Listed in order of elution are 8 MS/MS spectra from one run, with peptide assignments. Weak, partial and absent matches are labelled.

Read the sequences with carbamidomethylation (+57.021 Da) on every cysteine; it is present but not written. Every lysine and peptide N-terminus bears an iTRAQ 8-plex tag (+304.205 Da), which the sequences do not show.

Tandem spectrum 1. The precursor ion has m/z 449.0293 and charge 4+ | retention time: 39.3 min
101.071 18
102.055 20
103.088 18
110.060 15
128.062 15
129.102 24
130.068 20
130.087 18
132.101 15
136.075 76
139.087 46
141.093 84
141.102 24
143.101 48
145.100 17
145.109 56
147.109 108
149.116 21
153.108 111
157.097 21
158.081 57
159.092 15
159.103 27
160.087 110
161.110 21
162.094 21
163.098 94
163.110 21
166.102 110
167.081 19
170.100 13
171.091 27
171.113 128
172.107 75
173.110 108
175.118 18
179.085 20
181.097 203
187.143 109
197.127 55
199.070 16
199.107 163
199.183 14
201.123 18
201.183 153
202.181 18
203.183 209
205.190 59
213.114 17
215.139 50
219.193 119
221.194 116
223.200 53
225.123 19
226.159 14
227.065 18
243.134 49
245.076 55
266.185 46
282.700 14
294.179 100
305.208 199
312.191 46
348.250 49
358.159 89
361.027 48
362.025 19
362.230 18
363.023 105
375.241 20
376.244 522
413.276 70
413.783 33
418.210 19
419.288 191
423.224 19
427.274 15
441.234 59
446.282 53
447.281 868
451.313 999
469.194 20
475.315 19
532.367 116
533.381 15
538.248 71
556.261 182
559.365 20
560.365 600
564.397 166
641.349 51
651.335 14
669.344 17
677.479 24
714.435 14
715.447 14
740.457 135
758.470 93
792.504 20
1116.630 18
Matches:
1. AALPTIEDLIK picked at isotope +1, probability 99%
PTMs: only the fixed ones | Calculated monoisotopic mass: 1791.0967 Da | Matched intensity: 56% | Order taken from the database: P4-T5, I6-E7
Marked peaks: y1 = 451.313 | y1++ = 226.159 | y2 = 564.397 | y2++ = 282.700 | y3 = 677.479 | y4 = 792.504 | b1 = 376.244 | b2 = 447.281 | b3 = 560.365 | b5 = 758.470 | b5-H2O = 740.457 | a1 = 348.250 | a2 = 419.288 | a3 = 532.367 | internal PT-H2O = 181.097 | internal TI-CO = 187.143 | internal TI-H2O = 197.127 | internal PT = 199.107 | internal TI = 215.139 | internal IED = 358.159 | immonium E = 102.055 | cleaved tag = 305.208

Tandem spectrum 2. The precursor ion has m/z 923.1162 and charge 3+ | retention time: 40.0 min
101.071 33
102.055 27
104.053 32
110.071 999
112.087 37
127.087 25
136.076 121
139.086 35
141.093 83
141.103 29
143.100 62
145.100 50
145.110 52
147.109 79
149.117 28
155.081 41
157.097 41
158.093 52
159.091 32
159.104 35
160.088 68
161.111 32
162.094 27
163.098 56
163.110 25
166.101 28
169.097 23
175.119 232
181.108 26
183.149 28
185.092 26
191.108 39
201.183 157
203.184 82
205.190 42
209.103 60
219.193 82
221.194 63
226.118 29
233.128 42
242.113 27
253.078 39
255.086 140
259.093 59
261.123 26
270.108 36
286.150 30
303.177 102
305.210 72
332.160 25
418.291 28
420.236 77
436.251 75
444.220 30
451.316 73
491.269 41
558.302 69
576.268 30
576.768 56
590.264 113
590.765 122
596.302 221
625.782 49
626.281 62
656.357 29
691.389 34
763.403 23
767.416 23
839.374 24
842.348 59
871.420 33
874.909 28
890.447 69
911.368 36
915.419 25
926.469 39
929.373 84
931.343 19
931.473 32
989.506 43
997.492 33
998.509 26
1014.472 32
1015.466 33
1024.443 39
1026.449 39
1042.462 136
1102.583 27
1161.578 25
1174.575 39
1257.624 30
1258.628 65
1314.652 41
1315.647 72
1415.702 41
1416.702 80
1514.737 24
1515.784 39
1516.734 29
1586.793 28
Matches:
1. MCMDSLHAVTGPYAYAIFEQR picked at isotope +3, probability 99%
PTMs: only the fixed ones | Calculated monoisotopic mass: 2763.3126 Da | Matched intensity: 49% | Order taken from the database: C2-D4, P12-Y13, A16-E19
Marked peaks: y1 = 175.119 | y2 = 303.177 | y6 = 763.403 | y7 = 926.469 | y8 = 997.492 | y10 = 1257.624 | y11 = 1314.652 | y12 = 1415.702 | y13 = 1514.737 | b1 = 436.251 | b4 = 842.348 | b5 = 929.373 | b6 = 1042.462 | b7++ = 590.264 | b8++ = 625.782 | y1-NH3 = 158.093 | y2-NH3 = 286.150 | b5-H2O = 911.368 | b6-H2O = 1024.443 | a6 = 1014.472 | internal PYA = 332.160 | immonium Q = 101.071 | immonium E = 102.055 | immonium M = 104.053 | immonium H = 110.071 | immonium R-NH3 = 112.087 | immonium Y = 136.076 | cleaved tag = 305.210 | b7++ 13C = 590.765 | b8++ 13C = 626.281 | y10 13C = 1258.628 | y11 13C = 1315.647 | y12 13C = 1416.702

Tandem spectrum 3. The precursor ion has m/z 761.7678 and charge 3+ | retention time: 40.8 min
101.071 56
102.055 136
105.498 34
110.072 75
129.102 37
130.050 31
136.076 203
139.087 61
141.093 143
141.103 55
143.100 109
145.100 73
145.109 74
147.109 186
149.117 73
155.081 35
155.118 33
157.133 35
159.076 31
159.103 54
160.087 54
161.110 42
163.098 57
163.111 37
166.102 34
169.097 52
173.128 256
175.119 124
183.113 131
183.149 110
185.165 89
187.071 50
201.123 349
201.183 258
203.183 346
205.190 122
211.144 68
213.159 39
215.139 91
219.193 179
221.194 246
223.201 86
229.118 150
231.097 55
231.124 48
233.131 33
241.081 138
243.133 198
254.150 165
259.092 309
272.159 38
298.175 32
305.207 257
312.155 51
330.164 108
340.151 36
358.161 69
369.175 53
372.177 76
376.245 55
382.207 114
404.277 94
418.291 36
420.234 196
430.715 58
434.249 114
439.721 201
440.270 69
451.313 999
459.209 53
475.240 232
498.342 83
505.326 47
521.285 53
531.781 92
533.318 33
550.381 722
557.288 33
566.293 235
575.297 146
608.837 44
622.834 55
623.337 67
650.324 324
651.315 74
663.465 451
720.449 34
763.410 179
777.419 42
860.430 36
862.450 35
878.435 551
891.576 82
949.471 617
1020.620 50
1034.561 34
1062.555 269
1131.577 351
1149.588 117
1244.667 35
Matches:
1. DTELDALSLEEVIVK picked at isotope +1, probability 99%
PTMs: only the fixed ones | Calculated monoisotopic mass: 2281.2878 Da | Matched intensity: 43% | Order taken from the database: E11-V12
Marked peaks: y1 = 451.313 | y2 = 550.381 | y3 = 663.465 | y5 = 891.576 | y6 = 1020.620 | b1 = 420.234 | b2 = 521.285 | b3 = 650.324 | b4 = 763.410 | b5 = 878.435 | b6 = 949.471 | b7 = 1062.555 | b8 = 1149.588 | b5-H2O = 860.430 | b8-H2O = 1131.577 | b9-H2O = 1244.667 | a7 = 1034.561 | internal ALS-H2O = 254.150 | internal ALS = 272.159 | internal SLE-H2O = 312.155 | internal SLE = 330.164 | internal ELD = 358.161 | internal LEE = 372.177 | immonium E = 102.055

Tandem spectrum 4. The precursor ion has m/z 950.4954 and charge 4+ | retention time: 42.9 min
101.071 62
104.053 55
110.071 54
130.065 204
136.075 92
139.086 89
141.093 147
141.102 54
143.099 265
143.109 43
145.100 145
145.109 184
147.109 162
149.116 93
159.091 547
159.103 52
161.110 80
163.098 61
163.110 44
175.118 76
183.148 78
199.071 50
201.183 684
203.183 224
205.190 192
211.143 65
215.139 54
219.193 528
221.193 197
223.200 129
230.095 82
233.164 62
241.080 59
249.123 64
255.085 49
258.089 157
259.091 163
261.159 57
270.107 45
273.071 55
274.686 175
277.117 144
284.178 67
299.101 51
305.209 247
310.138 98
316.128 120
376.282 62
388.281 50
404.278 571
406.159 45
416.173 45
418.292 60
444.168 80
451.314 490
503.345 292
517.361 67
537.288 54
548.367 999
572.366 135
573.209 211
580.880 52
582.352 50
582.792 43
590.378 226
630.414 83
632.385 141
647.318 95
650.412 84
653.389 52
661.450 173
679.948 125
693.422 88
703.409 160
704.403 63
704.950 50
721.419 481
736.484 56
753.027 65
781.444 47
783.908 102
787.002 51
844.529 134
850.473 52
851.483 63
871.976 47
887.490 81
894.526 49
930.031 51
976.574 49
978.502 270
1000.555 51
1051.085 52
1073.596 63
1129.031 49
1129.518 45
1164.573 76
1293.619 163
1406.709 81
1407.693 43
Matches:
1. VVSMPCWELFEEQSAEYKESVLPK picked at isotope +1, probability 65%
2. VVSMPCWELFEEQ[+0.9840]SAEYKESVLPK, probability 30%
Marked peaks for the first candidate: y1 = 451.314 | y2 = 548.367 | y2++ = 274.686 | y3 = 661.450 | y7++ = 704.950 | y11++ = 930.031 | b1 = 404.278 | b2 = 503.345 | b3 = 590.378 | b4 = 721.419 | b6 = 978.502 | b7 = 1164.573 | b8 = 1293.619 | b9 = 1406.709 | b3-H2O = 572.366 | b4-H2O = 703.409 | a1 = 376.282 | a4 = 693.422 | internal SMP = 316.128 | internal FEE = 406.159 | internal EQSA = 416.173 | internal PCW = 444.168 | internal PCWE = 573.209 | immonium Q = 101.071 | immonium M = 104.053 | immonium Y = 136.075 | immonium W = 159.091 | cleaved tag = 305.209

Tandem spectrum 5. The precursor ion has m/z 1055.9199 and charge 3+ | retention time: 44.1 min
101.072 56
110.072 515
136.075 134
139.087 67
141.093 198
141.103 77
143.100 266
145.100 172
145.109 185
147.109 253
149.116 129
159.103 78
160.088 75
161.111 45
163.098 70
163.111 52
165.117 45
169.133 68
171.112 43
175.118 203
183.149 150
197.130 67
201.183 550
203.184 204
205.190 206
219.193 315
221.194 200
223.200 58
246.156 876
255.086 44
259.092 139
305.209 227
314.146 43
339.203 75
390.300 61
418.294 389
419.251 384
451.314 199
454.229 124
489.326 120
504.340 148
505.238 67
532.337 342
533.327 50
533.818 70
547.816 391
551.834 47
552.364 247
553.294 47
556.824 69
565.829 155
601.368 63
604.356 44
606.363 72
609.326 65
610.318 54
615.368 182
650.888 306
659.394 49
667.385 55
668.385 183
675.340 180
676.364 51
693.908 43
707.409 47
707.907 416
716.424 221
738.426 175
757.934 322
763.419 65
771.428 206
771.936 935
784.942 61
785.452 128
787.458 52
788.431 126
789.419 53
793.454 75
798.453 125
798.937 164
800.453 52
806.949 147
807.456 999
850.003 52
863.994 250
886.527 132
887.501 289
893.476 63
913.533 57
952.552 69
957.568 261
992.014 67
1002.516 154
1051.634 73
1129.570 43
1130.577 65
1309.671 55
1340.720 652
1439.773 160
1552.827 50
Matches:
1. NIPTGVAHIQSTFN[+0.9840]NTIVTIADTK picked at isotope +1, probability 75%
2. NIPTGVAHIQSTFNN[+0.9840]TIVTIADTK picked at isotope +1, probability 10%
Marked peaks for the first candidate: y1 = 451.314 | y2 = 552.364 | y3 = 667.385 | y4 = 738.426 | y6 = 952.552 | y7 = 1051.634 | b1 = 419.251 | b2 = 532.337 | b5 = 787.458 | b6 = 886.527 | b7 = 957.568 | b8++ = 547.816 | b9++ = 604.356 | b10++ = 668.385 | b14++ = 893.476 | b10-H2O++ = 659.394 | b16-H2O++ = 992.014 | a2 = 504.340 | immonium Q = 101.072 | immonium H = 110.072 | cleaved tag = 305.209

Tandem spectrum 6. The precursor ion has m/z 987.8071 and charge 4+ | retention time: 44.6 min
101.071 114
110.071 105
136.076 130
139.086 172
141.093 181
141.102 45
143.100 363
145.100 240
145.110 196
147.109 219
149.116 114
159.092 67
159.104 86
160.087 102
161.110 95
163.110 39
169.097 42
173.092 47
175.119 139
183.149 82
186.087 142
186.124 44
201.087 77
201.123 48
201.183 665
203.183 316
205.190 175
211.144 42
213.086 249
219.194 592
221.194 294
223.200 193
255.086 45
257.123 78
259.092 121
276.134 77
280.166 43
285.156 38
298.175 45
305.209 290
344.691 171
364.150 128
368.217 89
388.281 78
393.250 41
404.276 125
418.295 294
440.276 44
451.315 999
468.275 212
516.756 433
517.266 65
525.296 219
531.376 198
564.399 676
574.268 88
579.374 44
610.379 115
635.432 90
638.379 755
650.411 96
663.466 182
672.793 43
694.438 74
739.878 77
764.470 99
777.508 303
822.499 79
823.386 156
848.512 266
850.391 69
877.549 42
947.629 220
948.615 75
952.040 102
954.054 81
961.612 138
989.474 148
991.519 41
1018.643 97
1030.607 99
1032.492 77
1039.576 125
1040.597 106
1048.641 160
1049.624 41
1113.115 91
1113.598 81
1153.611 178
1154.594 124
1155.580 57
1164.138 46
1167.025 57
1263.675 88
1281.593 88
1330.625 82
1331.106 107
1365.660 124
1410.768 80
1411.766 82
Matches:
1. YGLPILSPVDDKGNFTAEAGQFAGLNVLK picked at isotope +1, probability 95%
PTMs: only the fixed ones | Calculated monoisotopic mass: 3946.1972 Da | Matched intensity: 37% | Order taken from the database: P4-I5, P8-K12, G13-N14, T16-E18, A19-F22, G24-L25
Marked peaks: y1 = 451.315 | y2 = 564.399 | y3 = 663.466 | y4 = 777.508 | y6 = 947.629 | y7 = 1018.643 | b1 = 468.275 | b2 = 525.296 | b3 = 638.379 | b5 = 848.512 | b6 = 961.612 | b7 = 1048.641 | b12++ = 954.054 | b14++ = 1039.576 | b15++ = 1113.115 | b18++ = 1263.675 | b7-H2O = 1030.607 | a1 = 440.276 | a3 = 610.379 | internal AGQ = 257.123 | internal FAG = 276.134 | internal LSP-H2O = 280.166 | internal GLN = 285.156 | internal LSP = 298.175 | immonium Q = 101.071 | immonium Y = 136.076 | cleaved tag = 305.209

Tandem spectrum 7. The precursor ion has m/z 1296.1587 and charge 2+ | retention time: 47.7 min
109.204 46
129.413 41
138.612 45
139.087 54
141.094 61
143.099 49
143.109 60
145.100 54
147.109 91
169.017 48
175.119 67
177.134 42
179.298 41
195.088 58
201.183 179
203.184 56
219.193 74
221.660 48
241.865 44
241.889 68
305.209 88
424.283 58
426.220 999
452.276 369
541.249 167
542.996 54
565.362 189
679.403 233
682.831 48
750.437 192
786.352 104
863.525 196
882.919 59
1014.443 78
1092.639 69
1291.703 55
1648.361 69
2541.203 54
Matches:
1. FLNALIDAEGIDLDSSAN[+0.9840]GHGR picked at isotope +1, probability 90%
PTMs: deamidation on N18 | Calculated monoisotopic mass: 2589.2978 Da | Matched intensity: 66% | Order taken from the database: I6-E9, G10-D12, L13-D14, S15-A17, G19-G21
Marked peaks: y1 = 175.119 | y4 = 426.220 | y5 = 541.249 | y8 = 786.352 | y10 = 1014.443 | b1 = 452.276 | b2 = 565.362 | b3 = 679.403 | b4 = 750.437 | b5 = 863.525 | b9 = 1291.703 | a1 = 424.283 | internal GH = 195.088 | cleaved tag = 305.209

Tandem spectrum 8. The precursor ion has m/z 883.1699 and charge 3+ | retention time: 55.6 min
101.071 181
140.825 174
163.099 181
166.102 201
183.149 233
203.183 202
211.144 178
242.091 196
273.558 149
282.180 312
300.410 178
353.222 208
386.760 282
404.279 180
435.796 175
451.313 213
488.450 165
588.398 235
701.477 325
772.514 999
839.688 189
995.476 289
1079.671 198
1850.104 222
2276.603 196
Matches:
1. VALLAPLAAQVLADNYGQITGSR picked at isotope +2, probability 60%
Marked peaks: y9 = 995.476 | b1 = 404.279 | b3 = 588.398 | b4 = 701.477 | b5 = 772.514 | internal LAP = 282.180 | immonium Q = 101.071

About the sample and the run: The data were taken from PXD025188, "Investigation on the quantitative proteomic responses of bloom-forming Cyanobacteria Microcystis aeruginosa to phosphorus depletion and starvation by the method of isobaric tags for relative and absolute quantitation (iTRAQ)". Species: Microcystis aeruginosa. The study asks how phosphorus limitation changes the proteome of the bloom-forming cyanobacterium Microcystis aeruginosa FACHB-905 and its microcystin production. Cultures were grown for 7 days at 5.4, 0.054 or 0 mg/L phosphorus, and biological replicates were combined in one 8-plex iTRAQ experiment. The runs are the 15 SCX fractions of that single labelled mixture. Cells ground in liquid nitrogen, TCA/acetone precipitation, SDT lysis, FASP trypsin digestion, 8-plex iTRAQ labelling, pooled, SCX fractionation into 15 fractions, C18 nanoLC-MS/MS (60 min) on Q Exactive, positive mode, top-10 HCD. Recorded for this sample: strain: FACHB-905; material: cells; medium: BG-11 with varied phosphorus; time: 7 days; mixed conditions: phosphorus 5.4 mg/L (2 replicates), 0.054 mg/L (3 replicates), 0 mg/L (3 replicates); fraction: SCX fraction 9. For digestion, trypsin was used. The fragmentation method was HCD, and the measurements were made on Q Exactive HF.